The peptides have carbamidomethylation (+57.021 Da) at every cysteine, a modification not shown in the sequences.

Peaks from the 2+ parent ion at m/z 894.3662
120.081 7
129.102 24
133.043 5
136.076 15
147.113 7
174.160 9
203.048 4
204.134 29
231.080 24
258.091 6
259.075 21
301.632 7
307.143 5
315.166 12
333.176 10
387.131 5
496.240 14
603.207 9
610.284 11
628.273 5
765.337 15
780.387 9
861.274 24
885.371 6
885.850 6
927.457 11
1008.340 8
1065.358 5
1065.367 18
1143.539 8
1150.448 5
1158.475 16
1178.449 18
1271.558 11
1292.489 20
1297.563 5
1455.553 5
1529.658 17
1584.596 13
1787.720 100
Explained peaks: 147.113 y1, 204.134 y2, 333.176 y3, 496.240 y4, 610.284 y5, 780.387 y7, 927.457 y8, 1143.539 y10, 1529.658 y13, 765.337 y13++, 259.075 b2, 861.274 b7, 1008.340 b8, 1065.367 b9, 1178.449 b10, 1292.489 b11, 1455.553 b12, 1584.596 b13, 129.102 y1-H2O, 315.166 y3-H2O, 628.273 y11-NH3++, 231.080 a2, 1150.448 a10, 885.850 prec-NH3++, 1787.720 prec, 258.091 int PC, 387.131 int PCE, 603.207 int PCETD, 120.081 imm. F, 133.043 imm. C(cam), 136.076 imm. Y
Leading candidate: M(+15.99)E(-18.01)PCETDFGLNYEGK
Posterior probability: 0.90
Other possibilities: -
Molecular formula: C76H110N18O28S2 | Theoretical neutral mass: 1786.7178 Da | Error: +0.0 ppm | Order taken from the database: M1-E2, P3-E5, T6-D7

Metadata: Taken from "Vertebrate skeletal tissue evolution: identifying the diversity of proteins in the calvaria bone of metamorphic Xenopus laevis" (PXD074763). This one is from Xenopus laevis. The proteins had been digested by trypsin. Tandem mass spectra were obtained on Q Exactive HF-X. These are deconvoluted peaks, so an ion of higher charge, the precursor included, can appear at its 1+ m/z.